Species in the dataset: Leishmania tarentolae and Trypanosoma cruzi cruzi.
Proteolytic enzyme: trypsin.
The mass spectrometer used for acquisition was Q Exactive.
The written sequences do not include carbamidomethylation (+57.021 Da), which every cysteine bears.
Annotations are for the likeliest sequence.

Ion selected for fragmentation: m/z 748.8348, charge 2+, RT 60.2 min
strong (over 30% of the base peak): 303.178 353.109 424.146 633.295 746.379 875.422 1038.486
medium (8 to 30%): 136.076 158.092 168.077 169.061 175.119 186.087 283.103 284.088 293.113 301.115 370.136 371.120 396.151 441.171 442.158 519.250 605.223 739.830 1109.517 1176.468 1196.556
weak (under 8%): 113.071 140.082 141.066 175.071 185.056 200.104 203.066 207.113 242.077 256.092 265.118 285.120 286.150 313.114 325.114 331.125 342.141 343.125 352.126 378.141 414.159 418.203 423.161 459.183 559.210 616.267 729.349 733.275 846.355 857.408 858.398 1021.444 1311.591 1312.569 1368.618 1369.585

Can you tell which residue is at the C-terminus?
Arginine, R.

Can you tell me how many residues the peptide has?
13 amino acid residues.

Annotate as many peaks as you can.
m/z 175.119: y1
m/z 303.178: y2
m/z 418.203: y3
m/z 519.250: y4
m/z 633.295: y5
m/z 746.379: y6
m/z 875.422: y7
m/z 1038.486: y8
m/z 1109.517: y9
m/z 1196.556: y10
m/z 1311.591: y11
m/z 186.087: b2
m/z 301.115: b3
m/z 459.183: b5
m/z 286.150: y2-NH3
m/z 616.267: y5-NH3
m/z 729.349: y6-NH3
m/z 857.408: y7-H2O
m/z 858.398: y7-NH3
m/z 168.077: b2-H2O
m/z 169.061: b2-NH3
m/z 283.103: b3-H2O
m/z 284.088: b3-NH3
m/z 370.136: b4-H2O
m/z 371.120: b4-NH3
m/z 441.171: b5-H2O
m/z 442.158: b5-NH3
m/z 605.223: b6-NH3
m/z 733.275: b7-H2O
m/z 846.355: b8-H2O
m/z 158.092: a2
m/z 739.830: prec-H2O++
m/z 175.071: DS-CO internal
m/z 185.056: DS-H2O internal
m/z 203.066: DS internal
m/z 265.118: YE-CO internal
m/z 293.113: YE internal
m/z 313.114: NTD-H2O internal
m/z 331.125: NTD internal
m/z 136.076: immonium Y

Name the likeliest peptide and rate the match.
QGDSAYELNTDQR
Est. probability: 99%